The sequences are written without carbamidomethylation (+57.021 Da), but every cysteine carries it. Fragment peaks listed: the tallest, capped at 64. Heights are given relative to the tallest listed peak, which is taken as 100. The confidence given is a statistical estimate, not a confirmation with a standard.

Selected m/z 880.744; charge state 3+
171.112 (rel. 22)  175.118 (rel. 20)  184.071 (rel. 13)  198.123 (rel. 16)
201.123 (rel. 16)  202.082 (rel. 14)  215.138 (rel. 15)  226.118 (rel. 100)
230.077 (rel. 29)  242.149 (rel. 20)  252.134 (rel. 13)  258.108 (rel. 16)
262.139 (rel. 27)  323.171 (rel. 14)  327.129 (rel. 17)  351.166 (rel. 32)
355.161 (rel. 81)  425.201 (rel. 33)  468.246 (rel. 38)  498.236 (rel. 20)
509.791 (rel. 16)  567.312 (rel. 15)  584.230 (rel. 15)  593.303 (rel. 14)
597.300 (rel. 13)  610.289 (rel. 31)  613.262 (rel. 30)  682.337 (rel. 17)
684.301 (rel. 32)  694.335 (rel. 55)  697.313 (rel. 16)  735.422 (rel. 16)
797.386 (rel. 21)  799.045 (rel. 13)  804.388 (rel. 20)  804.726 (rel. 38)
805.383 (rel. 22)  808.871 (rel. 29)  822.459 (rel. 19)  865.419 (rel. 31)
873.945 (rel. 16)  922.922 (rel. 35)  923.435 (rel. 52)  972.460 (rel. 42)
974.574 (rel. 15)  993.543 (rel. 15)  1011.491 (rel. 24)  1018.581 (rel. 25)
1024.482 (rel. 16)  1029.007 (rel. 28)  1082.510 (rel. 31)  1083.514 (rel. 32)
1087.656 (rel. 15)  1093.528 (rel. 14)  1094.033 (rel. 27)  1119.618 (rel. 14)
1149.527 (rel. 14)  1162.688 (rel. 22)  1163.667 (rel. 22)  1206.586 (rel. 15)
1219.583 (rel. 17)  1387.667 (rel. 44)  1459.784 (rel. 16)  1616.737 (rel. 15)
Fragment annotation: y(2) +DK 262.14; y(3) +Y 425.20; y(5) +GM 613.26; y(6) +A 684.30; y(7) +I 797.39; y(9) +DV 1011.49; y(10) +A 1082.51; y(11) +H 1219.58; y(11)^2 610.29; y(13) +PA 1387.67; y(13)^2 694.34; y(16) +GGD 1616.74; y(16)^2 808.87; y(17)^2 +L 865.42; y(18)^2 +D 922.92; y(19)^2 +V 972.46; y(20)^2 +L 1029.01; y(21)^2 +E 1093.53; y(23)^3 +PQ 804.39; b(2) +ND 230.08; b(3) +P 327.13; b(5) +QE 584.23; b(6) +L 697.31; b(9) +VDL 1024.48; a(2) 202.08; internal LG 171.11; internal PQ-CO 198.12; internal PQ 226.12; internal IAG 242.15; internal QE 258.11; internal PQE 355.16; internal PQEL 468.25; internal PQELV 567.31; internal PQELVD 682.34; y(23)^3 iso1 804.73; y(10) iso1 1083.51; y(21)^2 iso1 1094.03
Top candidate: NDPQELVDLGGDPAHADVIAGMYDK (confidence 99%)
Modifications: none
Elemental formula: C113H174N30O41S
Theoretical neutral mass: 2639.2173 Da
Intensity explained: 69%
Protein: Sulfatase family protein (SPO3593, Q5LMH0)
Protein's organism: Ruegeria pomeroyi
Neutral mass: 2639.210 Da
Order not fixed by the main ion series: N1-D2, G10-D12, P13-A14, D17-V18, G21-M22, D24-K25

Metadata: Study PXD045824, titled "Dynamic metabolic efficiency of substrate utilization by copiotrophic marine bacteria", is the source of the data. The study's record names Alteromonas macleodii and Ruegeria pomeroyi DSS-3. Protein extracts, tryptic digest; trap and C18 Reprosil-Gold nanoLC column, 190 min formic acid/acetonitrile gradient; Orbitrap Fusion, orbitrap MS1 at 240000 resolution, data-dependent ion-trap MS/MS, label-free. Sample details: strain: DSS-3; material: cells; medium: acetate. enzyme=trypsin. Acquired on Orbitrap Fusion.